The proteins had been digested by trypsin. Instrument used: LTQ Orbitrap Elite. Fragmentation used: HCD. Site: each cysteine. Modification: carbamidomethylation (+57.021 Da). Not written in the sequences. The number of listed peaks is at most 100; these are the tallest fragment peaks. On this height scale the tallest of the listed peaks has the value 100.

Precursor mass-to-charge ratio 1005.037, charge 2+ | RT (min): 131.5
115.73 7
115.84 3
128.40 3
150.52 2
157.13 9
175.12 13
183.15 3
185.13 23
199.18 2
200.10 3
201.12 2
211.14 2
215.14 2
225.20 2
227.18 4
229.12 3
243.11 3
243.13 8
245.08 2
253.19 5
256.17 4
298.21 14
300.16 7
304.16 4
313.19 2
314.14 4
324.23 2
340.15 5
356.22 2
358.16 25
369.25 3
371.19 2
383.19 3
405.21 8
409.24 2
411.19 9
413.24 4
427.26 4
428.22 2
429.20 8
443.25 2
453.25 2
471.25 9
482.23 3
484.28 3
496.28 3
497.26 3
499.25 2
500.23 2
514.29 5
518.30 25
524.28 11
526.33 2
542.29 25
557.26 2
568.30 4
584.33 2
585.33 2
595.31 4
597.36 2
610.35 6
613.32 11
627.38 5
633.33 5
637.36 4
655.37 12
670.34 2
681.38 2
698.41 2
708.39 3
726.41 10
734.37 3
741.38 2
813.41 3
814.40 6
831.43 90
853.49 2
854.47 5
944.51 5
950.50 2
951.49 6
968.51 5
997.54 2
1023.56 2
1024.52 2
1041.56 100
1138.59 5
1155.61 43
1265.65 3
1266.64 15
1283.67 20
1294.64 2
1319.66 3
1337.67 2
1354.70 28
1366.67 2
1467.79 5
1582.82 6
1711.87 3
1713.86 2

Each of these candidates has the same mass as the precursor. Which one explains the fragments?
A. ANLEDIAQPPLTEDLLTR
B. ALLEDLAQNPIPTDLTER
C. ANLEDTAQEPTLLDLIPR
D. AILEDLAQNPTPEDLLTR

B. Matched fragment ions of the b and y series: 2 for A, 23 for B, 2 for C and 17 for D.

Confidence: almost certain, 99%
Ion assignments:
a2	157.13
y1	175.12
b2	185.13
int(LL-CO)	199.18
int(AQ)	200.10
int(DL-CO)	201.12
int(LL)	227.18
int(DL)	229.12
int(QN)	243.11
int(LE)	243.13
b3	298.21
int(DLA)	300.16
y2	304.16
int(LAQ)	313.19
int(PTD)	314.14
int(LED-H2O)	340.15
int(LLE)	356.22
int(LED)	358.16
y3	405.21
b4-H2O	409.24
b4	427.26
int(DLAQ)	428.22
int(EDLA)	429.20
int(QNPI)	453.25
int(LLED)	471.25
a5	514.29
y4	518.30
b5-H2O	524.28
b5	542.29
a6	627.38
y5	633.33
b6-H2O	637.36
b6	655.37
a7	698.41
b7-H2O	708.39
b7	726.41
y6	734.37
y7-H2O	813.41
y7-NH3	814.40
y7	831.43
b8	854.47
y8	944.51
b9-H2O	950.50
b9-NH3	951.49
b9	968.51
y9-H2O	1023.56
y9	1041.56
y10-NH3	1138.59
y10	1155.61
y11-NH3	1266.64
y11	1283.67
y12-NH3	1337.67
y12	1354.70
y13	1467.79
y14	1582.82
y15	1711.87